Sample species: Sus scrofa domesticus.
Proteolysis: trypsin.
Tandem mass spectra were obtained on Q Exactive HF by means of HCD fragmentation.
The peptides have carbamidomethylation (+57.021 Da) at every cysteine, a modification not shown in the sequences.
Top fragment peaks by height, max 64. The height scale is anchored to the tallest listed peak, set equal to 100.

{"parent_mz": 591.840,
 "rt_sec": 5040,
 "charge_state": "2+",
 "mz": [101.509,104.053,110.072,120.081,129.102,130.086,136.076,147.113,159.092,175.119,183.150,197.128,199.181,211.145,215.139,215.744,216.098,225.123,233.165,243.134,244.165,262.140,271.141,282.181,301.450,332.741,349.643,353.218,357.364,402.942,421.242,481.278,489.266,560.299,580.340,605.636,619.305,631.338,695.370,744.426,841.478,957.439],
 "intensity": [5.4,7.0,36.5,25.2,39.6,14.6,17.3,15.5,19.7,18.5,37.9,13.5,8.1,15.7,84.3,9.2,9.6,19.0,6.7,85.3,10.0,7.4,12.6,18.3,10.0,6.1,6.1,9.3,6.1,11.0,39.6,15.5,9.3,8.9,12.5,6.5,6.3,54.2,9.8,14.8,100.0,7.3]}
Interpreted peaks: 147.113 -> y1; 262.140 -> y2; 489.266 -> y4; 560.299 -> y5; 631.338 -> y6; 744.426 -> y7; 841.478 -> y8; 421.242 -> y8 2+; 243.134 -> b2; 129.102 -> y1-H2O; 130.086 -> y1-NH3; 225.123 -> b2-H2O; 215.139 -> a2; 183.150 -> int(PI-CO); 197.128 -> int(VP); 211.145 -> int(PI); 271.141 -> int(AAQ); 282.181 -> int(PIA); 353.218 -> int(PIAA); 481.278 -> int(PIAAQ)
Proposed peptides:
1. ELVPIAAQVDK 0.99
Modified residues: none | Elemental formula: C53H91N13O17 | Calculated mass: 1181.6656 Da | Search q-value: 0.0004